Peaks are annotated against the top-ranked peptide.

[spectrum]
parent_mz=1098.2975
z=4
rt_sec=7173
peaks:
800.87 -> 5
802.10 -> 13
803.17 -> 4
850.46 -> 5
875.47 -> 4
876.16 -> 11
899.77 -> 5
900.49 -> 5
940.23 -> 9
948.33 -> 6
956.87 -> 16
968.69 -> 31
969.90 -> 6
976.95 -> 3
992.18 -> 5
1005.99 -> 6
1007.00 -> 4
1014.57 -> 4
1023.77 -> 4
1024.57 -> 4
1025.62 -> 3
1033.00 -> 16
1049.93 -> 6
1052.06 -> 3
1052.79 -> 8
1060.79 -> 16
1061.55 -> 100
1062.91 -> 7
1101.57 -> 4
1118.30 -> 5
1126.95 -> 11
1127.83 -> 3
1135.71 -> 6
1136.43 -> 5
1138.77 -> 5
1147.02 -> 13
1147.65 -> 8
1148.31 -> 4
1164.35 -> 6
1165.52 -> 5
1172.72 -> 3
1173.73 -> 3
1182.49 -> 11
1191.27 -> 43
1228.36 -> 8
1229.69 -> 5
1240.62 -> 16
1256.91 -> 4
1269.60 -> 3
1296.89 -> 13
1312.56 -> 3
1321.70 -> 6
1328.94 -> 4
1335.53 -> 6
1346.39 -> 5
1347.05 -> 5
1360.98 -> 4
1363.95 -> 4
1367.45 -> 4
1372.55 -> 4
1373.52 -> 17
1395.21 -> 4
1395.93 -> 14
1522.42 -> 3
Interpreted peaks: 802.10 is y14(2+); 940.23 is y16(2+); 968.69 is y17(2+); 1033.00 is y18(2+); 1147.02 is y21(2+); 1296.89 is y24(2+); 1395.93 is y26(2+); 1182.49 is y33(3+); 956.87 is b17(2+); 1135.71 is b21(2+); 1126.95 is b21-H2O(2+) or b21-NH3(2+)
Top candidate: DDFPIEELGNEKNVVVLVSTAGQGEFPQNGREFWEAIKGA (90%)
Backbone bonds with an ion: 10 of 39
Protein match: Sulfite reductase [NADPH] subunit beta (sir1, Q1K9C2)
Position in protein: 763-802
Species: Schizosaccharomyces pombe
Neutral mass: 4389.161 Da

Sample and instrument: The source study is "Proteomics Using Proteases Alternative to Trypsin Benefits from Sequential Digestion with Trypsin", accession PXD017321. The sample comes from Schizosaccharomyces pombe OY26. Sample conditions: strain: oy26; material: whole cell lysate; extract: in-gel digest with AspN. Proteins were cut into peptides with Asp-N. For these measurements the instrument was LTQ Orbitrap Elite and fragmentation was done by CID. Expect fragment mass errors of up to 0.5 m/z.